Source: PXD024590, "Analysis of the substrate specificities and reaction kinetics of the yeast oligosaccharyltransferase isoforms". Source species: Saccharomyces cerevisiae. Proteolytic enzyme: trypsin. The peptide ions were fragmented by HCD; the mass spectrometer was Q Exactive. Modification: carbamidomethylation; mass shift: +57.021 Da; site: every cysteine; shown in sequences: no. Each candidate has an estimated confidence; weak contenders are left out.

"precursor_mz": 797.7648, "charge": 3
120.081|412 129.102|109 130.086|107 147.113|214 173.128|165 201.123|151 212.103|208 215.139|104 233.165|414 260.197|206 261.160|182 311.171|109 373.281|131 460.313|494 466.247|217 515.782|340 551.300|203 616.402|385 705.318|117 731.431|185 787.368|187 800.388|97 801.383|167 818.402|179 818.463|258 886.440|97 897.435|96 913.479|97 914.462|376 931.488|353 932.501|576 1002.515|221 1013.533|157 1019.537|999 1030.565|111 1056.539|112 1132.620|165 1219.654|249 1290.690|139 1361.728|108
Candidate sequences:
1. FLNDNTLLVAASLSNSDGVSLLK	0.99
Mass error: +1.4 ppm | Bond coverage: 17 of 22 | Protein match: Putative guanine nucleotide-exchange factor SED4 (SED4, P25365) | Protein positions: 219-241 | Taxon: Saccharomyces cerevisiae | Order taken from the database: F1-L2, N3-T6, G18-V19
Identified fragments: 1019.537 [y10], 932.501 [y9], 460.313 [y4], 233.165 [a2], 120.081 [immonium F], 616.402 [y6], 914.462 [b8-NH3], 931.488 [b8], 818.463 [y8], 1219.654 [y12], 1002.515 [y10-NH3], 147.113 [y1], 260.197 [y2], 731.431 [y7], 261.160 [b2], 818.402 [b7], 801.383 [b7-NH3], 1132.620 [y11], 173.128 [int SL-CO], 1013.533 [b9-NH3], 201.123 [int SL], 1290.690 [y13], 373.281 [y3], 705.318 [b6], 1030.565 [b9], 129.102 [y1-H2O], 1361.728 [y14], 130.086 [y1-NH3], 215.139 [int TL], 800.388 [b7-H2O], 913.479 [b8-H2O]